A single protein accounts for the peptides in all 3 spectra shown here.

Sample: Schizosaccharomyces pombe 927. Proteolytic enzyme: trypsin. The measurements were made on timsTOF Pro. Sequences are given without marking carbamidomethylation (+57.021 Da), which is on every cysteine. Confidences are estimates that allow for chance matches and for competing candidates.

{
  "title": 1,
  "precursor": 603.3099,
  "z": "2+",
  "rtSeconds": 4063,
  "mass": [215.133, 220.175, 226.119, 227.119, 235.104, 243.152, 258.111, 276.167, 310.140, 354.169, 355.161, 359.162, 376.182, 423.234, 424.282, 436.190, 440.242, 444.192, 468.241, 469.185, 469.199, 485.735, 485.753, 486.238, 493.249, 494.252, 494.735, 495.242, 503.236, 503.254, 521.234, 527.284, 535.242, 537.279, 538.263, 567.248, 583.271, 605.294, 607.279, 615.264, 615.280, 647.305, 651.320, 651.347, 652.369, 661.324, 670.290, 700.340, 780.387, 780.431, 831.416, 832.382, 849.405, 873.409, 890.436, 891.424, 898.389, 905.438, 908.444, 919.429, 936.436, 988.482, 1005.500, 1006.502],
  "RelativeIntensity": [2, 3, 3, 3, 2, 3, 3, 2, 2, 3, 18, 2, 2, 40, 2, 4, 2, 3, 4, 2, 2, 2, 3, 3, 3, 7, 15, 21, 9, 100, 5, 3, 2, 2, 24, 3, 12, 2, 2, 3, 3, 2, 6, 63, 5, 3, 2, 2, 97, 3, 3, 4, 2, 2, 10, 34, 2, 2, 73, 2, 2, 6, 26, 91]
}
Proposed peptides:
- SLPQELDFTR | 99%
Assignments: 226.119 -> internal PQ, 258.111 -> internal QE, 276.167 -> y(2), 355.161 -> internal PQE, 423.234 -> y(3), 494.252 -> y(8)-H2O²⁺, 494.735 -> y(8)-NH3²⁺, 503.254 -> y(8)²⁺, 521.234 -> y(4)-NH3, 538.263 -> y(4), 583.271 -> internal PQELD, 651.347 -> y(5), 780.387 -> y(6), 890.436 -> y(7)-H2O, 891.424 -> y(7)-NH3, 908.444 -> y(7), 988.482 -> y(8)-NH3, 1005.500 -> y(8)

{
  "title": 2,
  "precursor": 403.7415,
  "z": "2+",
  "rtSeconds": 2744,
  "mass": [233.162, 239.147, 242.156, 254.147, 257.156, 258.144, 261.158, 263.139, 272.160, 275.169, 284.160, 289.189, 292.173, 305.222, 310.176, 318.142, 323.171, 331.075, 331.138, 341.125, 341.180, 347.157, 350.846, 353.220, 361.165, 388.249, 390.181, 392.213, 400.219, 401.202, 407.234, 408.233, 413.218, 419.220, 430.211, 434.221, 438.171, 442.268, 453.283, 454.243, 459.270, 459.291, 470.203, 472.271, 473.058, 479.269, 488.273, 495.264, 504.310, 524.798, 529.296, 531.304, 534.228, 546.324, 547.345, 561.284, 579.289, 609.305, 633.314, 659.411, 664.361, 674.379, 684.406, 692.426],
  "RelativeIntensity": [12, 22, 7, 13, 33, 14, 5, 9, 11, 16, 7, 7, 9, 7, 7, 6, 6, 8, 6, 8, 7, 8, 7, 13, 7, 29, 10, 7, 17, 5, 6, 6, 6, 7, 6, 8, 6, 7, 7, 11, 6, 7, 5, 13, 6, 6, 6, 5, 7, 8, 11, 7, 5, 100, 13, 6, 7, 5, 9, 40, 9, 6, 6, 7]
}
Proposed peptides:
- FISALQK | 99%
Assignments: 233.162 -> a(2), 254.147 -> internal ISA-H2O, 258.144 -> y(2)-NH3, 261.158 -> b(2), 272.160 -> internal ISA, 275.169 -> y(2), 388.249 -> y(3), 400.219 -> internal SALQ, 442.268 -> y(4)-NH3, 459.291 -> y(4), 529.296 -> y(5)-NH3, 546.324 -> y(5), 659.411 -> y(6)

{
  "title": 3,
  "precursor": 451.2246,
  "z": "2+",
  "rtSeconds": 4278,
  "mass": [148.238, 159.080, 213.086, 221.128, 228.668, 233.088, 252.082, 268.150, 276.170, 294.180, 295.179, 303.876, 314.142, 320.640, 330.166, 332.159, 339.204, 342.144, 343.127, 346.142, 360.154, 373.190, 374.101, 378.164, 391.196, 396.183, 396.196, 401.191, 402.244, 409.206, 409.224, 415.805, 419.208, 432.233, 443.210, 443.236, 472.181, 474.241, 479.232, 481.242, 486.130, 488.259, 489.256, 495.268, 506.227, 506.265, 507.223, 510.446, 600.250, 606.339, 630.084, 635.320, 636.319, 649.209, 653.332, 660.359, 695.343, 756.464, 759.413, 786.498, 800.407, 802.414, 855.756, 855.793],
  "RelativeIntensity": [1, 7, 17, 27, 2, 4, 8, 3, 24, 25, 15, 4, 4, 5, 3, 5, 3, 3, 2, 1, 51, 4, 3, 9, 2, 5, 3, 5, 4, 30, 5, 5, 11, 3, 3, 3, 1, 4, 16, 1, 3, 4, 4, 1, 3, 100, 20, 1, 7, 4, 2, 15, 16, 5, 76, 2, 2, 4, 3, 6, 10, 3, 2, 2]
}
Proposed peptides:
- TFFPDFK | 99%
Assignments: 213.086 -> internal PD, 221.128 -> a(2), 294.180 -> y(2), 391.196 -> y(3)-H2O, 396.196 -> b(3), 409.206 -> y(3), 488.259 -> y(4)-H2O, 506.265 -> y(4), 507.223 -> internal FFPD, 635.320 -> y(5)-H2O, 636.319 -> y(5)-NH3, 653.332 -> y(5), 800.407 -> y(6)

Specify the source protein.
ABC1 family protein MCP2 homolog (SPBC15C4.02, O60111).

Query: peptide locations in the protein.
TFFPDFK (235-241), SLPQELDFTR (252-261), FISALQK (445-451).

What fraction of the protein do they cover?
A total of 24 of 557 residues (4%).